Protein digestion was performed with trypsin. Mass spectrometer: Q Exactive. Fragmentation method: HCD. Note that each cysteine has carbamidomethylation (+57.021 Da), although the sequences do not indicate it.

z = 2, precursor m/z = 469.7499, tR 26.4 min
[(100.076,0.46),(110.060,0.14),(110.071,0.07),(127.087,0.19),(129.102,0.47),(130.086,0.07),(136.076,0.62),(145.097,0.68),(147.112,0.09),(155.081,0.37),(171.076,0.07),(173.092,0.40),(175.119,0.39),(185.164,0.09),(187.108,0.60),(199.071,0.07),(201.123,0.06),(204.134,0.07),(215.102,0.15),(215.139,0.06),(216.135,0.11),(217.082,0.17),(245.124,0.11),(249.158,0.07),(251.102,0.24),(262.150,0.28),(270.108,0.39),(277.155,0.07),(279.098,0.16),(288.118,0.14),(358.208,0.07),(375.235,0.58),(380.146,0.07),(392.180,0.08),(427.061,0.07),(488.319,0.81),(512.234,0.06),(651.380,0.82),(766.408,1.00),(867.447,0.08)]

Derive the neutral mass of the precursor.
937.485 Da, where the mass equals 2 times (m/z − 1.00728).

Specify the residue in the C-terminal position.
R (arginine).

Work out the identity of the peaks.
y6 766.408
y5 651.380
y4 488.319
a2 145.097
Imm-Y 136.076
y3 375.235
b2 173.092
y1 175.119
b3-H2O 270.108
b2-H2O 155.081
y2 262.150
internal-DY-CO 251.102
internal-TD 217.082
internal-DY 279.098
b3 288.118
y2-NH3 245.124
internal-DYL 392.180
y7 867.447
internal-YL-CO 249.158
y3-NH3 358.208
internal-TDY 380.146
internal-YL 277.155
internal-TD-H2O 199.071
internal-LS 201.123

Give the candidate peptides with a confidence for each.
ATDYLLSR [very strong, 99%]

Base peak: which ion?
The ion at m/z 766.408 is y6, corresponding to the last 6 residues (DYLLSR), charge 1+.